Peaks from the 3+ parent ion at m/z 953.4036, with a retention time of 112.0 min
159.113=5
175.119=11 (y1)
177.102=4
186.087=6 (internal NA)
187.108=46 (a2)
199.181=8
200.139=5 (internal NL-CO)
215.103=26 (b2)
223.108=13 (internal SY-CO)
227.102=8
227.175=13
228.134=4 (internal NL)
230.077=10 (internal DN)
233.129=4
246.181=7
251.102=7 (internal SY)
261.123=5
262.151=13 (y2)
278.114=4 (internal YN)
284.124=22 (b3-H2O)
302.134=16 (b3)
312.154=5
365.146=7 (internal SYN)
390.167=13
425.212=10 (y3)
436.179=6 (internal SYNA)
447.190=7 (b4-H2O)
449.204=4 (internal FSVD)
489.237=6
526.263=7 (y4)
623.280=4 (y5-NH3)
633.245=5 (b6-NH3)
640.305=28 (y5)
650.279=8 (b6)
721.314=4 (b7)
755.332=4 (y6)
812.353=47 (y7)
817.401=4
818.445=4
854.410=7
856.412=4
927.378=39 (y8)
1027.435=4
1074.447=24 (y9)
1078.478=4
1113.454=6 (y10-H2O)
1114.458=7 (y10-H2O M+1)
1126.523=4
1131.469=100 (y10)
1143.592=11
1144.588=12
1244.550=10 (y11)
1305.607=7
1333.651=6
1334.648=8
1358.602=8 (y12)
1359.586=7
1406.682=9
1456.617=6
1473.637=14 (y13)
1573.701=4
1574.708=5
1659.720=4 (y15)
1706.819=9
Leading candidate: DVSYNAADDTFSVDNLGFDGDNTYSR [firm]
Molecular formula: C121H172N32O49 | Matched intensity: 73% | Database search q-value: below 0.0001 | Protein match: Uncharacterized protein (SPO1272, Q5LTY8) | Position in protein: 110-135 | Taxon: Ruegeria pomeroyi | Order not shown by the fragments: D1-V2, Y4-A6, D8-F11, S12-V13

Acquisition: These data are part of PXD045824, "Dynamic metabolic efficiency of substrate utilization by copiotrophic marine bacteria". Organisms in this study: Alteromonas macleodii and Ruegeria pomeroyi DSS-3. The sample: strain: DSS-3; material: cells; medium: glucose + acetate. The sample was digested using trypsin. Instrument for these spectra: Orbitrap Fusion.